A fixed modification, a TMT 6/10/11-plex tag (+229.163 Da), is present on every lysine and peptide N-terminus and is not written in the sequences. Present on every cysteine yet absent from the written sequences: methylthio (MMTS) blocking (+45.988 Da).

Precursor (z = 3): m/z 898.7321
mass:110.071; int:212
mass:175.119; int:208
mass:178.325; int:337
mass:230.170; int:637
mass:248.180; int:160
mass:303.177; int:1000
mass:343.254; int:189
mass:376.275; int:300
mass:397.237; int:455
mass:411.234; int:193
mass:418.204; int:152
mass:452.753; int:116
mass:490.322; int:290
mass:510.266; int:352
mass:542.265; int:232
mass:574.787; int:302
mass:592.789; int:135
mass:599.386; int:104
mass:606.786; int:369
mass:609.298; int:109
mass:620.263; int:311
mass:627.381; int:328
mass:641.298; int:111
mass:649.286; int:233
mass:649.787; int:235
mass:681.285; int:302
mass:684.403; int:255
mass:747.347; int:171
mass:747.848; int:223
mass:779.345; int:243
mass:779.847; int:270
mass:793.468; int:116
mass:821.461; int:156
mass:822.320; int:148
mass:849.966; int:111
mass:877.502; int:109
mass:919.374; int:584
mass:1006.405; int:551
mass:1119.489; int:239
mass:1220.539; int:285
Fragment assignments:
mz,ion
303.18,y2
230.17,cleaved tag
919.37,y8
1006.41,y9
606.79,b8²⁺
627.38,b3
620.26,y5
681.29,b9²⁺
490.32,b2
1220.54,y11
779.85,b11-H2O²⁺ iso1
684.40,b4
779.35,b11-H2O²⁺
1119.49,y10
542.27,b7²⁺
110.07,immonium H
175.12,y1
411.23,b5²⁺
343.25,b1
821.46,b5
418.20,y3
822.32,y7
793.47,a5
599.39,a3
Sequences that fit:
1) LFHGHM(ox)DECLTISPSDSDDQR: 0.99
Molecular formula: C108[13C]4H173N30[15N]O40S3 | Calculated mass: 2693.1723 Da | Precursor mass error: +0.8 ppm | Matched intensity: 68% | Bond coverage: 17 of 20 | Taxon: Mus musculus

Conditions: The biological material was derived from Mus musculus. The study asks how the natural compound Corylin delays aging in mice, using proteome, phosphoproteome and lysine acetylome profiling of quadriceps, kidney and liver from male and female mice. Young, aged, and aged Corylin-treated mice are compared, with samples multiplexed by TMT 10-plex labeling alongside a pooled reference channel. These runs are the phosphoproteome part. Recorded for this sample: strain: C57BL/6J; material: quadriceps muscle; extract: TiO2 phosphopeptide enrichment (acetyl-lysine flow-through); sex: female; mixed groups: young, aged, aged + Corylin, pooled reference. Digest: trypsin. Spectra from Orbitrap Fusion Lumos.